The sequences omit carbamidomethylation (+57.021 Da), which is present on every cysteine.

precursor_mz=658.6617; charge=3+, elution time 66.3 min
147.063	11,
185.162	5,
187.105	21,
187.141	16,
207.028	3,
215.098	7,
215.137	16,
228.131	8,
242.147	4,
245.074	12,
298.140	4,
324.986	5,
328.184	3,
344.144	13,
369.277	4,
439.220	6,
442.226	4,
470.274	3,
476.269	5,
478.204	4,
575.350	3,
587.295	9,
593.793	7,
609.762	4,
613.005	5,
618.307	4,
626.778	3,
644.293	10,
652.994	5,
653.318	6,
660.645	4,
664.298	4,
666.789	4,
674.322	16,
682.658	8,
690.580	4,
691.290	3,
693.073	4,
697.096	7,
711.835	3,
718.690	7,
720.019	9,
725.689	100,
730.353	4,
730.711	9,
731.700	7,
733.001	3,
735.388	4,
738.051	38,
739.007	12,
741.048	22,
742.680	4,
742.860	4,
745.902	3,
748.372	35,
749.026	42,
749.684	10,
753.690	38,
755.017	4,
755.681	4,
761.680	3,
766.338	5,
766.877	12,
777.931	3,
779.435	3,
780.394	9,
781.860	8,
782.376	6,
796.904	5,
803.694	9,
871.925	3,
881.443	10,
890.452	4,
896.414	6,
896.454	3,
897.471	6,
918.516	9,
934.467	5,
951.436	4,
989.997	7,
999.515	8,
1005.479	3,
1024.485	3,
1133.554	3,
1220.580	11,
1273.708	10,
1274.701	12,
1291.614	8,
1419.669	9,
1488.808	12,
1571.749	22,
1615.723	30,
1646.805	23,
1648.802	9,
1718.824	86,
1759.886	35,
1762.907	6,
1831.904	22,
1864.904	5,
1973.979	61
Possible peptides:
1) DVLNLQASENFLCSHVK (0.90)
Modifications: only the fixed ones
Elemental formula: C85H136N24O28S
Calculated mass: 1972.9677 Da
Precursor error: -2.2 ppm
Explained intensity: 18%
Organism: Cuniculiplasma divulgatum
Precursor neutral mass: 1972.963 Da
Residues the ladder does not order: D1-V2, E9-N10, F11-C13, S14-K17
Explained peaks:
1973.979  precursor
1759.886  y15
1646.805  y14
187.105  a2
766.877  y13^2+
1220.580  y10
1419.669  y12
1291.614  y11
652.994  precursor-NH3^3+
890.452  y7
442.226  b4
328.184  b3
1133.554  y9
871.925  y15-NH3^2+
470.274  y4

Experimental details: The sample comes from Cuniculiplasma divulgatum. Sample details: strain: S5 (JCM 30642T); material: cells; medium: modified DSMZ medium 88. Enzyme: trypsin.